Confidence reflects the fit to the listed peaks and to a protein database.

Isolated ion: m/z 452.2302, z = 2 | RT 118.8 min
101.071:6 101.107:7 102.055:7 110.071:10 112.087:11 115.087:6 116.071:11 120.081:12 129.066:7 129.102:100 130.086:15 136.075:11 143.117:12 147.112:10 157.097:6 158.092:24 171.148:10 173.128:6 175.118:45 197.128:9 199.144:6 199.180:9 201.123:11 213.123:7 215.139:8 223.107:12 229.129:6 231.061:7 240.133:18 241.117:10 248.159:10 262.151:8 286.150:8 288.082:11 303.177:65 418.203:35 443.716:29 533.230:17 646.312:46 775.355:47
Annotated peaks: 175.118 y1, 303.177 y3, 418.203 y4, 533.230 y5, 646.312 y6, 775.355 y7, 158.092 y1-NH3, 229.129 y2-NH3, 286.150 y3-NH3, 240.133 b2-H2O, 241.117 b2-NH3, 101.107 a1, 443.716 precursor-NH3 2+, 101.071 internal-GA-CO, 129.066 internal-GA, 231.061 internal-DD, 288.082 internal-DDG, 102.055 imm E, 112.087 imm R-NH3
Putative peptide: KEIDDGAR [confident, 99%]
Mass error: +0.1 ppm
Explained intensity: 59%
Bonds covered: 6 of 7
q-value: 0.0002
Protein match: BMA-IFB-1, isoform b (bma-ifb-1, A0A0J9XVJ6)
Taxon: Brugia malayi
Neutral mass: 902.446 Da
Stretches of unproven order: G6-A7

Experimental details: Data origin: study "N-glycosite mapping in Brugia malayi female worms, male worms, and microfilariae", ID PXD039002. Sample species: Brugia malayi. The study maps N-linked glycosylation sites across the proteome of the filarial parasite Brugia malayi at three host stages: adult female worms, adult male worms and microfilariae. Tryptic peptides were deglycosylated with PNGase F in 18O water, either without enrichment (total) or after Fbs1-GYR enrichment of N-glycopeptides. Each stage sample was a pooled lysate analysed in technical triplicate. Conditions of this sample: material: whole worms; time: adult male; treatment: PNGase F deglycosylation in 18O water; extract: total tryptic peptides (no enrichment). For digestion, trypsin was used. Instrument: Q Exactive.